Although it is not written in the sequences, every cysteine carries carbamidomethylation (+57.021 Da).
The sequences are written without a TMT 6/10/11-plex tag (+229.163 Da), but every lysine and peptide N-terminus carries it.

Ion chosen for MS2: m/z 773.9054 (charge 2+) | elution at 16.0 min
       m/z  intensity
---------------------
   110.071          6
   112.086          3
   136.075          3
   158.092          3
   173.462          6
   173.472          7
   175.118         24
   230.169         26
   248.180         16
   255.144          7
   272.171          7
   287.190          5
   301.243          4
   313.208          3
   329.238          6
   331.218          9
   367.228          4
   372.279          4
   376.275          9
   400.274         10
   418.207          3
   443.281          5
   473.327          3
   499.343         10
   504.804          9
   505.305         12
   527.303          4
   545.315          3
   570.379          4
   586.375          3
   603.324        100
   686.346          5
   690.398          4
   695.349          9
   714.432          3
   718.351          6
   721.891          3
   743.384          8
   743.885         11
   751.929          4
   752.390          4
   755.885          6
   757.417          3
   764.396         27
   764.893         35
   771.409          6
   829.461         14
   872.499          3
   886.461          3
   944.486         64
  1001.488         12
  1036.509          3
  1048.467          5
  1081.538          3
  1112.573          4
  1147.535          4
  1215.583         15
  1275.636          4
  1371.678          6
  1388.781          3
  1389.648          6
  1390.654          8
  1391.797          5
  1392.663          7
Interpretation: GIVSQDDPAYPR (0.99)
Modifications: only the fixed ones; Theoretical neutral mass: 1545.7990 Da; Error: -1.8 ppm; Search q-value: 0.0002; Source protein: RING-type domain-containing protein (CTHT_0064260, G0SEM3); Residues: 741-752; Neutral mass: 1545.796 Da; Order taken from the database: P8-A9
Labelled peaks: 112.086 -> R-NH3 immonium; 136.075 -> Y immonium; 158.092 -> y1-NH3; 175.118 -> y1; 230.169 -> tag ion; 255.144 -> y2-NH3; 272.171 -> y2; 287.190 -> b1; 372.279 -> a2; 400.274 -> b2; 418.207 -> y3-NH3; 499.343 -> b3; 586.375 -> b4; 603.324 -> y5; 714.432 -> b5; 718.351 -> y6; 764.893 -> parent-H2O 2+; 829.461 -> b6; 944.486 -> b7; 1048.467 -> y9; 1112.573 -> b9; 1147.535 -> y10; 1275.636 -> b10
Further peaks fit a co-eluting peptide: VNWQEDVDRR, 2+, precursor 773.40. Ions: 331.218 -> y2; 443.281 -> b2; 545.315 -> y4; 757.417 -> b4; 886.461 -> b5; 1001.488 -> b6; 1215.583 -> b8; 1371.678 -> b9

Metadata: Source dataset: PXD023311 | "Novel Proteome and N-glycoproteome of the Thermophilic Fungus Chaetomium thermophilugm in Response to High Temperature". The sample was sourced from Thermochaetoides thermophila. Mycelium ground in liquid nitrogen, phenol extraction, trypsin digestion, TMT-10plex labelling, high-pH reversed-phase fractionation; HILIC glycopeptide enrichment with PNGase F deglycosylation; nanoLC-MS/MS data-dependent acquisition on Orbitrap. Sample conditions: strain: CGMCC 3.17990; material: mycelium; medium: CCM medium; time: 3 days growth; temperature: 30, 50 and 55 °C mixed in one TMT set; fraction: 10. Digestion was done with trypsin. The mass spectrometer used was Q Exactive Plus, with HCD as the fragmentation method.